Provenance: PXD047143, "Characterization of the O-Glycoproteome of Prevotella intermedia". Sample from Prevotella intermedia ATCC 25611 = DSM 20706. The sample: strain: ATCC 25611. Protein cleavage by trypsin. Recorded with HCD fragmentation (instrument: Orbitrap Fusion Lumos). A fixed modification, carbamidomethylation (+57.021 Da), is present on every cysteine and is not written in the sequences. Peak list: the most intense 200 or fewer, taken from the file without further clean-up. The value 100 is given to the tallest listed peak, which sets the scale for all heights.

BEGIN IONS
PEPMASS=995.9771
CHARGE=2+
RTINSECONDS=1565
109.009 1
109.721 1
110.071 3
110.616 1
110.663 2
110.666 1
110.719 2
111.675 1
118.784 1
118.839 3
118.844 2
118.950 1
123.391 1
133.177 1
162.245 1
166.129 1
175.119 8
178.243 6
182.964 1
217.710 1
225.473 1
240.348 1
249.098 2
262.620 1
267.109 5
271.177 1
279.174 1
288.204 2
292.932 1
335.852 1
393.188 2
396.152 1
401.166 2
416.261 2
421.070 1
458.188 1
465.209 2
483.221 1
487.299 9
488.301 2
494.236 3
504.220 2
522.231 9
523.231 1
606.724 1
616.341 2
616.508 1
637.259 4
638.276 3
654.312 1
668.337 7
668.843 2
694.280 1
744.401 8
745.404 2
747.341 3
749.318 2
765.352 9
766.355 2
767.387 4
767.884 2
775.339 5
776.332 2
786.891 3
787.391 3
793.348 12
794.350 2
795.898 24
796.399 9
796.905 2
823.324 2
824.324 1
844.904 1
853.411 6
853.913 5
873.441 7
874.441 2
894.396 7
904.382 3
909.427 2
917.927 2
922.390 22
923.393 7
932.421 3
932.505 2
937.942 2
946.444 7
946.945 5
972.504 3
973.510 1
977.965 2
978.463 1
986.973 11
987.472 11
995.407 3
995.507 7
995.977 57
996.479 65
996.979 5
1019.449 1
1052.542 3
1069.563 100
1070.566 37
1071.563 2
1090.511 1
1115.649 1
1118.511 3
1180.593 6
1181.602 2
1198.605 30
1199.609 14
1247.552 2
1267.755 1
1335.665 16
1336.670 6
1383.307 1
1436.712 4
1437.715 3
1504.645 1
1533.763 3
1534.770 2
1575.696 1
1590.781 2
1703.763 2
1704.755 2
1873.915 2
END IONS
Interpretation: VGEDGPTHEPVEQEAQIR 99%
PTMs: none | Elemental formula: C83H131N25O32 | Calculated monoisotopic mass: 1989.9392 Da | Mass error: +0.2 ppm | Intensity explained: 87% | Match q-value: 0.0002 | Precursor neutral mass: 1989.940 Da | Order taken from the database: none
Peak labels: 110.07 = imm(H), 175.12 = y(1), 249.10 = internal HE-H2O, 267.11 = internal HE, 271.18 = y(2)-NH3, 288.20 = y(2), 393.19 = internal GPTH, 401.17 = b(4), 416.26 = y(3), 458.19 = b(5), 465.21 = internal PTHE, 487.30 = y(4), 488.30 = y(4) isotope, 616.34 = y(5), 638.28 = b(7)-H2O, 654.31 = internal PVEQEA, 668.34 = y(11)²⁺, 668.84 = y(11)²⁺ isotope, 744.40 = y(6), 745.40 = y(6) isotope, 765.35 = a(8), 766.36 = a(8) isotope, 767.39 = y(13)²⁺, 767.88 = y(13)²⁺ isotope, 775.34 = b(8)-H2O, 786.89 = y(14)-H2O²⁺, 787.39 = y(14)-NH3²⁺, 793.35 = b(8), 794.35 = b(8) isotope, 795.90 = y(14)²⁺, 796.40 = y(14)²⁺ isotope, 796.91 = y(14)²⁺ 2nd isotope, 844.90 = y(15)-NH3²⁺, 853.41 = y(15)²⁺, 853.91 = y(15)²⁺ isotope, 873.44 = y(7), 874.44 = y(7) isotope, 894.40 = a(9), 904.38 = b(9)-H2O, 909.43 = y(16)-NH3²⁺, 917.93 = y(16)²⁺, 922.39 = b(9), 923.39 = b(9) isotope, 946.44 = y(17)²⁺, 946.95 = y(17)²⁺ isotope, 972.50 = y(8), 973.51 = y(8) isotope, 986.97 = precursor-H2O²⁺, 987.47 = precursor-H2O²⁺ isotope, 995.98 = precursor²⁺, 996.48 = precursor²⁺ isotope, 996.98 = precursor²⁺ 2nd isotope, 1019.45 = b(10), 1052.54 = y(9)-NH3, 1069.56 = y(9), 1070.57 = y(9) isotope, 1071.56 = y(9) 2nd isotope, 1090.51 = a(11), 1118.51 = b(11), 1180.59 = y(10)-H2O, 1181.60 = y(10)-H2O isotope, 1198.61 = y(10), 1199.61 = y(10) isotope, 1247.55 = b(12), 1335.67 = y(11), 1336.67 = y(11) isotope, 1436.71 = y(12), 1437.72 = y(12) isotope, 1504.65 = b(14), 1533.76 = y(13), 1534.77 = y(13) isotope, 1575.70 = b(15), 1590.78 = y(14), 1703.76 = b(16), 1704.76 = b(16) isotope